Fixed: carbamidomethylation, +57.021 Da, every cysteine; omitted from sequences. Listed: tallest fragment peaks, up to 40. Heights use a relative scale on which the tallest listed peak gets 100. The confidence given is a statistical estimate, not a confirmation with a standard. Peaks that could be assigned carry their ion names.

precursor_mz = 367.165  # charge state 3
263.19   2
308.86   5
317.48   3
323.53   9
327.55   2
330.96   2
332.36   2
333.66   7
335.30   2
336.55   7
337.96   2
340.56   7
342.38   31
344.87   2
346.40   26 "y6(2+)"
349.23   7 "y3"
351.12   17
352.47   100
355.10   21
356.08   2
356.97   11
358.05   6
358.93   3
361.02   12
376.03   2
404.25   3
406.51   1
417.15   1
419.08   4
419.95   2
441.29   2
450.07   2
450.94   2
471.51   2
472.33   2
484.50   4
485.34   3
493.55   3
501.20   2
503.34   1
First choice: SSSM(+15.99)ADRSSR, 80%
Measured neutral mass: 1098.473 Da

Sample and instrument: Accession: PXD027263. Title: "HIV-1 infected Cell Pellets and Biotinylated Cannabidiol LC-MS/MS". The sample comes from Homo sapiens. The sample: strain: U1 (HIV-1 infected promonocytic cell line); material: cell lysate, monocytes; treatment: biotinylated cannabidiol bait; extract: streptavidin pull-down, low salt wash (TNE50 + 0.1% NP40). The digesting enzyme was trypsin. MS/MS on Orbitrap Fusion, fragmentation by CID. Fragment tolerance: 0.5 m/z.